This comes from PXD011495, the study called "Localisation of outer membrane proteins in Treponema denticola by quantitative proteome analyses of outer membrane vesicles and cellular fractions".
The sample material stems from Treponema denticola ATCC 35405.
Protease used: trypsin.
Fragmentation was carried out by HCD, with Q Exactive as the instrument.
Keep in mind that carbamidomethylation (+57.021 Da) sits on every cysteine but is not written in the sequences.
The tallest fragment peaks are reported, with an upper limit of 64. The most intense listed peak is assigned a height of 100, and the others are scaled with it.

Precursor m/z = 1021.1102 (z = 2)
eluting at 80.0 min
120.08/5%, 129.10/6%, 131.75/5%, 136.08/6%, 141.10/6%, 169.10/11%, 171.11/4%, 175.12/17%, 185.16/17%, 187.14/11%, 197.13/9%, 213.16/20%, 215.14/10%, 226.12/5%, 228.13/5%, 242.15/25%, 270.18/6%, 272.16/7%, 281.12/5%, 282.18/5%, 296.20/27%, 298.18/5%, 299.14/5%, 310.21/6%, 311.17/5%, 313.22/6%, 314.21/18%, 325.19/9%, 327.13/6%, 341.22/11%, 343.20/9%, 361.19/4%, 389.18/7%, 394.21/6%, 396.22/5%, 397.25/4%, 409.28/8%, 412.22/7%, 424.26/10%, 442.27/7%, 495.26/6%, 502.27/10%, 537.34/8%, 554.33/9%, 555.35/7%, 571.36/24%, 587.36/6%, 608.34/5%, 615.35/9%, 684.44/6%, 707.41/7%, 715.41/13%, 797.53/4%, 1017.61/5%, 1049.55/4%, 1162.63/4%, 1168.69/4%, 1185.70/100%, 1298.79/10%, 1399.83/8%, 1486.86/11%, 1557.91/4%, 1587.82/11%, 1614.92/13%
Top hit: VITIGASTIPAGYLLPSIVR
Chance of being right: 0.99
Modifications: none
Theoretical neutral mass: 2040.1983 Da
Backbone bonds with an ion: 13 of 19
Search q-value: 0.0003
Source protein: Transcriptional regulator, LysR family (TDE_0400, Q73QP3)
Residues: 89-108
Peak labels:
120.08/5% (unknown), 129.10/6% (unknown), 131.75/5% (unknown), 136.08/6% (immonium Y), 141.10/6% (internal PA-28), 169.10/11% (internal PA), 171.11/4% (internal IG), 175.12/17% (y1), 185.16/17% (a2), 187.14/11% (internal IT-28), 197.13/9% (internal IT-18), 213.16/20% (b2), 215.14/10% (internal IT), 226.12/5% (internal PAG), 228.13/5% (unknown), 242.15/25% (internal IGA), 270.18/6% (unknown), 272.16/7% (internal TIG), 281.12/5% (unknown), 282.18/5% (internal IPA), 296.20/27% (b3-18), 298.18/5% (internal LPS), 299.14/5% (unknown), 310.21/6% (unknown), 311.17/5% (unknown), 313.22/6% (unknown), 314.21/18% (b3), 325.19/9% (unknown), 327.13/6% (unknown), 341.22/11% (unknown), 343.20/9% (internal TIGA), 361.19/4% (unknown), 389.18/7% (internal PAGY), 394.21/6% (unknown), 396.22/5% (unknown), 397.25/4% (internal PSIV), 409.28/8% (b4-18), 412.22/7% (unknown), 424.26/10% (unknown), 442.27/7% (unknown), 495.26/6% (unknown), 502.27/10% (internal PAGYL), 537.34/8% (b6-18), 554.33/9% (y5-17), 555.35/7% (b6), 571.36/24% (y5), 587.36/6% (unknown), 608.34/5% (unknown), 615.35/9% (internal PAGYLL), 684.44/6% (y6), 707.41/7% (unknown), 715.41/13% (unknown), 797.53/4% (y7), 1017.61/5% (y9), 1049.55/4% (unknown), 1162.63/4% (unknown), 1168.69/4% (unknown), 1185.70/100% (y11), 1298.79/10% (y12), 1399.83/8% (y13), 1486.86/11% (y14), 1557.91/4% (y15), 1587.82/11% (unknown), 1614.92/13% (y16)